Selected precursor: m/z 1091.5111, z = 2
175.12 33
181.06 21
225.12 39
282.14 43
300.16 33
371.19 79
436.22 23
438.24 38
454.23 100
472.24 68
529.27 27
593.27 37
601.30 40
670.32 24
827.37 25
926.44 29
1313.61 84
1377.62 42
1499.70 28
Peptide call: [+42.0106]-ISGATFSVGSGSVYAYGVM[+15.9949]DR - 40%
Ions assigned:
- 454.23: b5-H2O
- 1313.61: y13-CH4SO
- 371.19: b4
- 472.24: b5
- 282.14: b3-H2O
- 1377.62: y13
- 601.30: b6-H2O
- 225.12: b2-H2O
- 593.27: y5
- 175.12: y1
- 300.16: b3
- 926.44: y8-CH4SO
- 1499.70: y15-CH4SO
- 529.27: y5-CH4SO
- 827.37: y7

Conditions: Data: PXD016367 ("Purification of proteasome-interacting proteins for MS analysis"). Sampled organism(s): Homo sapiens. Recorded for this sample: strain: HCT116; material: cells; genotype: PSMD6-EGFP-3xFLAG knock-in (homozygous); treatment: formaldehyde cross-linking 0.2%; extract: anti-FLAG pull-down, FLAG peptide elution. The digestion used trypsin. Tandem mass spectra were obtained on Q Exactive by means of HCD fragmentation.